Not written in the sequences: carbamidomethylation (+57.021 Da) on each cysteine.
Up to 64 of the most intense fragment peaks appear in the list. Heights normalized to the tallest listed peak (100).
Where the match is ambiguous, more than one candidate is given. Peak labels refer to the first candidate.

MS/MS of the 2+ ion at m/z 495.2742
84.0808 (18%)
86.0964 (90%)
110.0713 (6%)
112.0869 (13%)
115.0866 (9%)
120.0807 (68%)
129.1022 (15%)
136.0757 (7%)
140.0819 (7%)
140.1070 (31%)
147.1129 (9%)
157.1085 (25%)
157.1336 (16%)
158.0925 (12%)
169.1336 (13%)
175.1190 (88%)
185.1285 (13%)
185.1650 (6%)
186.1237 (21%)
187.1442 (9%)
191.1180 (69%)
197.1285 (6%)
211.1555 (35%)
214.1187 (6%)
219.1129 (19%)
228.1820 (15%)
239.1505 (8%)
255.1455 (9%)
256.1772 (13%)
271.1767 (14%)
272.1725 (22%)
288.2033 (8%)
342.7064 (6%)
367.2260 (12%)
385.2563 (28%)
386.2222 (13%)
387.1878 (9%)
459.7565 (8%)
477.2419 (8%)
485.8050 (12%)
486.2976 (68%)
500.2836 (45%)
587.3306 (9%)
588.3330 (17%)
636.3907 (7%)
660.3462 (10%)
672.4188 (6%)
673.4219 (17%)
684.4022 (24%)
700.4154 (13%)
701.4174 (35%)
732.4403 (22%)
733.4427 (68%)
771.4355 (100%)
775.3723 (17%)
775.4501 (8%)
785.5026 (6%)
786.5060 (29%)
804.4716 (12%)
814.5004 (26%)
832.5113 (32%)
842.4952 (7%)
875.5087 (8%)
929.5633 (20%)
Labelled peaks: y1+ +R at 175.12, y2+ +P at 272.17, y3+ +L at 385.26, y4+ +D at 500.28, y5+ +K(+56.03) at 684.40, y5++ at 342.71, y6+ +S at 771.44, y6++ at 386.22, y7++ +F at 459.76, b2+ +AF at 219.11, y1-H2O+ at 157.11, y1-NH3+ at 158.09, y2-NH3+ at 255.15, a2+ at 191.12, int SK(+56.03)D at 387.19, Imm-L/I at 86.10, Imm-R-NH3 at 112.09, Imm-F at 120.08
Assignment: AFSK(+56.03)DLPR 0.90
Formula: C45H72N12O13 | Precursor mass error: -0.3 ppm | Matched intensity: 46% | From protein: Mitochondrial-processing peptidase subunit beta (PMPCB, O75439) | Location: 145-152 | Taxon: Homo sapiens | Residues the ladder does not order: none

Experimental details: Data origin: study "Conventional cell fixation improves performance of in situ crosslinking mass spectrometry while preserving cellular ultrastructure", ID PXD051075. Organisms in this study: Escherichia coli and Homo sapiens. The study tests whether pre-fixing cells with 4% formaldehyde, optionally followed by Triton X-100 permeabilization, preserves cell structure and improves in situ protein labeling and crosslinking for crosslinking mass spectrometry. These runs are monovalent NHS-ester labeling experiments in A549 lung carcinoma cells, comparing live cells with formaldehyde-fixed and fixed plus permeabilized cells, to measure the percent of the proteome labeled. Experimental condition: strain: A549; material: cells; treatment: no fixation; dose: 1 mM labeling reagent; time: 30 min labeling; medium: Ham's F-12K with 10% FBS. The enzyme used for digestion was trypsin. Fragment spectra were generated by HCD and measured on Orbitrap Eclipse.